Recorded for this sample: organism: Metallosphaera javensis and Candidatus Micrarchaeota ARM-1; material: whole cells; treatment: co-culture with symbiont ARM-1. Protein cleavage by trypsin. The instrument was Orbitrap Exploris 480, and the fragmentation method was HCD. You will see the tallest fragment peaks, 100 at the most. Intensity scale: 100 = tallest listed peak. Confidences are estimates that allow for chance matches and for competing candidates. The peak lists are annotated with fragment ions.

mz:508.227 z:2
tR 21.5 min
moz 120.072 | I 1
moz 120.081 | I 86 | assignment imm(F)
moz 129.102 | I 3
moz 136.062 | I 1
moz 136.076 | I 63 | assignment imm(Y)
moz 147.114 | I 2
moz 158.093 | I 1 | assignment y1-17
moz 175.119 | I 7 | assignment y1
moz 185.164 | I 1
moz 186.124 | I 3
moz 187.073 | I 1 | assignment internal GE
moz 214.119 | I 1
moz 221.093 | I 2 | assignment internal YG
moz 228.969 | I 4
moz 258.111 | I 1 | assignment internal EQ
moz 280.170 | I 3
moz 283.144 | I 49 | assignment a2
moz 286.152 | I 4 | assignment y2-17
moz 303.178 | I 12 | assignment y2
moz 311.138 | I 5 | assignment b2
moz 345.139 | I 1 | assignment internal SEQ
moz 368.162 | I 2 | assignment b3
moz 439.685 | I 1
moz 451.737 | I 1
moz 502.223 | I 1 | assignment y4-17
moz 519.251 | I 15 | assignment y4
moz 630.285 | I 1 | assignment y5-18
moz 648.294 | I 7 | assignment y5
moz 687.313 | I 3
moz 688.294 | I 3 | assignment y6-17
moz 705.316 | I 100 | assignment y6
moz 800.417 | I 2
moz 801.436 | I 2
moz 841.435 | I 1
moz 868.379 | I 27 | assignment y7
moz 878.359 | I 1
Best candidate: FYGESEQR [high, 99%]
Elemental formula: C44H62N12O16
Share of listed intensity explained: 93%